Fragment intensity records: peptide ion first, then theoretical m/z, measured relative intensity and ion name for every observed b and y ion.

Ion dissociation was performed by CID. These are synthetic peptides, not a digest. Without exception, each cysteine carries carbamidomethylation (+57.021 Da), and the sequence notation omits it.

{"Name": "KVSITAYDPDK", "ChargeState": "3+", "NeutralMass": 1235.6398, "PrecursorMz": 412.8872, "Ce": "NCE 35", "peaks": {"319.15": [100.0, "y5++"],"637.28": [89.0, "y5"],"354.66": [68.0, "y6++"],"600.37": [66.0, "b6"],"474.22": [53.0, "y4"],"359.19": [50.0, "y3"],"708.32": [50.0, "y6"],"428.29": [48.0, "b4"],"529.33": [38.0, "b5"],"265.17": [37.0, "b5++"],"382.22": [33.0, "b7++"],"405.19": [23.0, "y7++"],"439.73": [23.0, "b8++"],"300.69": [13.0, "b6++"],"461.73": [11.0, "y8++"],"545.77": [8.0, "b10++"],"237.61": [7.0, "y4++"],"554.78": [6.0, "y10++"],"505.25": [4.0, "y9++"],"228.17": [3.0, "b2"],"488.26": [3.0, "b9++"],"763.43": [3.0, "b7"],"147.11": [2.0, "y1"],"180.10": [2.0, "y3++"],"262.14": [2.0, "y2"],"315.20": [2.0, "b3"]}}

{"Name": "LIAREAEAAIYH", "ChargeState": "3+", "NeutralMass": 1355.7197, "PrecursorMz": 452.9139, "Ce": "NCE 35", "peaks": {"565.78": [100.0, "y10++"],"622.33": [13.0, "y11++"],"227.18": [10.0, "b2"],"503.26": [10.0, "y4"],"574.30": [10.0, "y5"],"432.22": [9.0, "y3"],"392.22": [6.0, "b7++"],"601.33": [6.0, "b11++"],"427.74": [5.0, "b8++"],"287.65": [4.0, "y5++"],"319.14": [4.0, "y2"],"463.26": [3.0, "b9++"],"530.26": [3.0, "y9++"],"703.34": [3.0, "y6"],"783.44": [3.0, "b7"],"156.08": [2.0, "y1"],"654.39": [2.0, "b6"],"252.13": [1.0, "y4++"],"519.80": [1.0, "b10++"],"854.47": [1.0, "b8"]}}

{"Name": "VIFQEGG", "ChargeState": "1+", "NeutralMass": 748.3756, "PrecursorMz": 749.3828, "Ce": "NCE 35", "peaks": {"617.33": [100.0, "b5"],"537.23": [45.0, "y5"],"674.35": [29.0, "b6"],"488.29": [19.0, "b4"],"390.16": [9.0, "y4"],"360.23": [3.0, "b3"],"262.10": [2.0, "y3"],"650.31": [1.0, "y6"]}}

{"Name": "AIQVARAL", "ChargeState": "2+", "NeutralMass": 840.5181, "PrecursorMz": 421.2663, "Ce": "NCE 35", "peaks": {"329.21": [100.0, "y6++"],"412.26": [84.0, "b4"],"529.35": [58.0, "y5"],"657.40": [48.0, "y6"],"320.20": [41.0, "b6++"],"313.19": [33.0, "b3"],"355.72": [32.0, "b7++"],"430.28": [29.0, "y4"],"185.13": [17.0, "b2"],"710.43": [16.0, "b7"],"639.39": [14.0, "b6"],"359.24": [13.0, "y3"],"385.75": [10.0, "y7++"],"203.14": [8.0, "y2"],"483.29": [8.0, "b5"],"132.10": [4.0, "y1"],"215.64": [1.0, "y4++"]}}

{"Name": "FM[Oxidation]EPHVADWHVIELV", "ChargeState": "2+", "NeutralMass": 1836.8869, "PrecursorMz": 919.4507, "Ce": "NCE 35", "peaks": {"860.91": [100.0, "b14++"],"804.37": [75.0, "b13++"],"739.85": [24.0, "b12++"],"683.31": [22.0, "b11++"],"943.40": [19.0, "b8"],"895.50": [13.0, "y7"],"828.37": [10.0, "b7"],"1365.60": [10.0, "b11"],"772.40": [9.0, "y13++"],"633.77": [8.0, "b10++"],"757.33": [8.0, "b6"],"1414.75": [8.0, "y12"],"1081.57": [6.0, "y9"],"1266.54": [4.0, "b10"],"1478.69": [4.0, "b12"],"424.15": [3.0, "b3"],"707.88": [3.0, "y12++"],"709.42": [3.0, "y6"],"1129.48": [3.0, "b9"],"473.30": [2.0, "y4"],"658.27": [2.0, "b5"],"1010.53": [2.0, "y8"],"1180.64": [2.0, "y10"],"360.21": [1.0, "y3"],"1543.79": [1.0, "y13"]}}

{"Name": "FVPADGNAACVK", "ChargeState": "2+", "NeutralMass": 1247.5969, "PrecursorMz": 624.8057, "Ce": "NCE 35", "peaks": {"1002.47": [100.0, "y10"],"1003.43": [44.4, "b10"],"247.14": [22.2, "b2"],"719.35": [11.1, "y7"]}}

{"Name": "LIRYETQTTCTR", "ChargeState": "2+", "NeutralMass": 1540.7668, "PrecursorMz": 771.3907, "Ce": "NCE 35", "peaks": {"867.40": [100.0, "y7"],"1159.50": [83.3, "y9"],"675.38": [62.1, "b5"],"996.44": [25.8, "y8"],"1106.58": [22.7, "b9"],"383.28": [21.2, "b3"],"638.29": [21.2, "y5"],"658.31": [21.2, "y10++"],"904.49": [21.2, "b7"],"1005.54": [16.7, "b8"],"537.24": [15.1, "y4"],"1266.61": [10.6, "b10"],"1367.66": [10.6, "b11"],"436.20": [7.6, "y3"],"546.34": [7.6, "b4"],"276.17": [4.5, "y2"],"553.80": [4.5, "b9++"],"766.35": [4.5, "y6"],"776.43": [4.5, "b6"],"503.27": [3.0, "b8++"],"227.18": [1.5, "b2"],"452.75": [1.5, "b7++"],"684.33": [1.5, "b11++"]}}

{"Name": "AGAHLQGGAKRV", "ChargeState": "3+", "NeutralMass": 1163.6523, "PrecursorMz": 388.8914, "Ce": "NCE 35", "peaks": {"346.68": [100.0, "b8++"],"414.76": [86.1, "y8++"],"483.29": [77.8, "y9++"],"547.31": [75.0, "y11++"],"518.80": [66.7, "y10++"],"382.20": [33.3, "b9++"],"294.18": [19.4, "y6++"],"587.36": [19.4, "y6"],"358.21": [16.7, "y7++"],"337.16": [13.9, "b4"],"129.07": [11.1, "b2"],"289.66": [11.1, "b6++"],"450.25": [11.1, "b5"],"265.67": [8.3, "y5++"],"715.42": [8.3, "y7"],"200.10": [5.6, "b3"],"402.28": [5.6, "y3"],"473.32": [5.6, "y4"],"524.29": [5.6, "b11++"],"530.34": [5.6, "y5"],"578.30": [5.6, "b6"],"274.19": [2.8, "y2"],"692.35": [2.8, "b8"],"828.51": [2.8, "y8"]}}